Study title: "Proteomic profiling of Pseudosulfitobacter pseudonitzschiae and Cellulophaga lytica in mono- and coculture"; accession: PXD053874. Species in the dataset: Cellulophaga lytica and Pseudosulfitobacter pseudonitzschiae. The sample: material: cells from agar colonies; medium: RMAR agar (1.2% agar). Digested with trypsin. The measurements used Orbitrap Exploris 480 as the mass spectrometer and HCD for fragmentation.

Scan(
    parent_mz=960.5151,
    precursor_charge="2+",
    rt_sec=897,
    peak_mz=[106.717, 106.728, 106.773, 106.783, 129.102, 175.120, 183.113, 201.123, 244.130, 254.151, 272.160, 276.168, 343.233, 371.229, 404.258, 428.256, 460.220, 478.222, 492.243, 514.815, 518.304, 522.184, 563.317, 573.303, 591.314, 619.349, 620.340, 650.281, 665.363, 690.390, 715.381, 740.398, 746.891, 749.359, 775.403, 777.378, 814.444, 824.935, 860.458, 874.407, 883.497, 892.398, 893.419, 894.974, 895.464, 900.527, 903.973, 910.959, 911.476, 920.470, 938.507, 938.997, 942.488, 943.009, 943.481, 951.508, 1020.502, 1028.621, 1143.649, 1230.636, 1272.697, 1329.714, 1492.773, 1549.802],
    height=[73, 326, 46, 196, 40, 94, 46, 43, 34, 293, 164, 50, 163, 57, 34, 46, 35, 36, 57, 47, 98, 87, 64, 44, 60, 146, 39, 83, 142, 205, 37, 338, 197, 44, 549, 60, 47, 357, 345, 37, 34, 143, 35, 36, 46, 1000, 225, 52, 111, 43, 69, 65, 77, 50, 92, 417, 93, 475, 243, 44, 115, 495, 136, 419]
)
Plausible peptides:
  LSAVGYGEDKPIATNKTR	0.99
Modifications: none
Elemental formula: C83H138N24O28
Monoisotopic mass: 1919.0112 Da
Intensity explained: 77%
Bonds covered: 16 of 17
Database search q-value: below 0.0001
Protein match: OmpA/MotB domain protein (Celly_1243, F0RGP2)
Taxon: Cellulophaga lytica
Observed mass: 1919.016 Da
Residues whose order the peaks leave open: P11-I12
Explained peaks: 900.527 = y(8) | 775.403 = y(14)^2+ | 1329.714 = y(12) | 1028.621 = y(9) | 1549.802 = y(14) | 951.508 = precursor-H2O^2+ | 824.935 = y(15)^2+ | 860.458 = y(16)^2+ | 254.151 = b(3)-H2O | 1143.649 = y(10) | 903.973 = y(17)^2+ | 690.390 = y(6) | 746.891 = y(13)^2+ | 272.160 = b(3) | 343.233 = a(4) | 619.349 = y(5) | 892.398 = b(9) | 665.363 = y(12)^2+ | 1492.773 = y(13) | 1272.697 = y(11) | 518.304 = y(4) | 175.120 = y(1) | 1020.502 = b(10) | 563.317 = y(10)-H2O^2+ | 591.314 = b(6) | 777.378 = b(8) | 371.229 = b(4) | 276.168 = y(2) | 514.815 = y(9)^2+ | 428.256 = b(5) | 183.113 = b(2)-H2O | 895.464 = y(17)-NH3^2+ | 1230.636 = b(12) | 573.303 = b(6)-H2O | 201.123 = b(2) | 894.974 = y(17)-H2O^2+ | 244.130 = int(DK) | 404.258 = y(3) | 883.497 = y(8)-NH3